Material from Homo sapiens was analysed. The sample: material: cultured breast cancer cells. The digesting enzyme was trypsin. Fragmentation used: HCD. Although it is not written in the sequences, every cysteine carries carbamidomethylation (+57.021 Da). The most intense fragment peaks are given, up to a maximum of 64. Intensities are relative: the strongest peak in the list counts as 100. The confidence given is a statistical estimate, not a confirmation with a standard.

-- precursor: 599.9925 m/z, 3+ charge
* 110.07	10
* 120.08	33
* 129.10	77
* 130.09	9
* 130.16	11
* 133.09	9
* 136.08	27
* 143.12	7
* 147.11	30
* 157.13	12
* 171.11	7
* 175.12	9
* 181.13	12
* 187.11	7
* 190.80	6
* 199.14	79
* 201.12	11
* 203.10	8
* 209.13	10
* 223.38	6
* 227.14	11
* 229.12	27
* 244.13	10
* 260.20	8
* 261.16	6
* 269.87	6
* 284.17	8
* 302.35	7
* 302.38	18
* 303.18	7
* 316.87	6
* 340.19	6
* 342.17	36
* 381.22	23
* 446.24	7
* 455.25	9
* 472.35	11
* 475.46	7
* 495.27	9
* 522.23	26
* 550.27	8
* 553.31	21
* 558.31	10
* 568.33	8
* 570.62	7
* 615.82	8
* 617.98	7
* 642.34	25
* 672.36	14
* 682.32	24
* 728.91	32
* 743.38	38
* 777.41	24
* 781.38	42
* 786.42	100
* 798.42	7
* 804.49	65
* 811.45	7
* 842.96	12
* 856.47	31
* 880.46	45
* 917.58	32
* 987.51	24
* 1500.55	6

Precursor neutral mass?
1796.956 Da, obtained as 3 × (m/z − 1.00728).

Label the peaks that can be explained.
[(147.11, "y_1"), (284.17, "y_2"), (381.22, "y_3"), (495.27, "y_4"), (642.34, "y_5"), (743.38, "y_6"), (856.47, "y_7"), (987.51, "y_8"), (558.31, "y_9 2+"), (615.82, "y_10 2+"), (672.36, "y_11 2+"), (728.91, "y_12 2+"), (786.42, "y_13 2+"), (842.96, "y_14 2+"), (227.14, "b_2"), (342.17, "b_3"), (455.25, "b_4"), (129.10, "y_1-H2O"), (130.09, "y_1-NH3"), (777.41, "y_13-H2O 2+"), (209.13, "b_2-H2O"), (199.14, "a_2"), (201.12, "int(LD-CO)"), (229.12, "int(LD)"), (244.13, "int(DK)"), (110.07, "H immonium"), (120.08, "F immonium")]

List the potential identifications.
[Acetyl]-ALDLLDKMLTFNPHK
ID confidence: confident

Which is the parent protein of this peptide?
Mitogen-activated protein kinase 1 (MAPK1, P28482), residues 286 to 300.

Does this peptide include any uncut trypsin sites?
1, namely after K7.

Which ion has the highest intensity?
You are looking at y_13 2+ at m/z 786.42, which corresponds to the last 13 residues (DLLDKMLTFNPHK), charge 2+.